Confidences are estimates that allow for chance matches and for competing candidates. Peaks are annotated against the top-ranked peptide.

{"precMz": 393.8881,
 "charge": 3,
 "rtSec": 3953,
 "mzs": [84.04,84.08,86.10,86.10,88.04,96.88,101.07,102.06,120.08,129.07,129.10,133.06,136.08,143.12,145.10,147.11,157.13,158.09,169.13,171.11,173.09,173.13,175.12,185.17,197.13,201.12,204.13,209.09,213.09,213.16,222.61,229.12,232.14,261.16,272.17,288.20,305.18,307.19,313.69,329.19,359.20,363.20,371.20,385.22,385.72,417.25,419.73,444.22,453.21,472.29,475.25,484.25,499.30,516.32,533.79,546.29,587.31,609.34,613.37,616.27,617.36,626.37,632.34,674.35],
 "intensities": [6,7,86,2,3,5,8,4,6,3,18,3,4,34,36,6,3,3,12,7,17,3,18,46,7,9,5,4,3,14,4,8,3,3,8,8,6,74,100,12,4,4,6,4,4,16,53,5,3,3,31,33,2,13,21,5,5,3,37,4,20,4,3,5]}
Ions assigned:
84.04: E-18 immonium
86.10: L/I immonium
88.04: D immonium
102.06: E immonium
158.09: y1-17
175.12: y1
185.17: a2
201.12: int(VE-28)
213.09: int(PD)
213.16: b2
229.12: int(VE)
272.17: y2
305.18: y5-17(2+)
313.69: y5(2+)
371.20: y6(2+)
419.73: y7(2+)
475.25: y8-18(2+)
484.25: y8(2+)
533.79: y9(2+)
609.34: y5-17
626.37: y5
Peptide call: LVEPDPTRPR
Chance of being right: 0.99
PTMs: none; Molecular formula: C51H86N16O16; Theoretical neutral mass: 1178.6408 Da; Bonds covered: 7 of 9; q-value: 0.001; Precursor neutral mass: 1178.642 Da; Stretches of unproven order: P6-R8

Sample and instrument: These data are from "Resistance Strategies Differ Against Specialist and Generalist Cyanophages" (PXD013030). Experimental condition: organism: Synechococcus; treatment: cyanophage infection. Proteolysis: trypsin. Instrument = Q Exactive; fragmentation = HCD.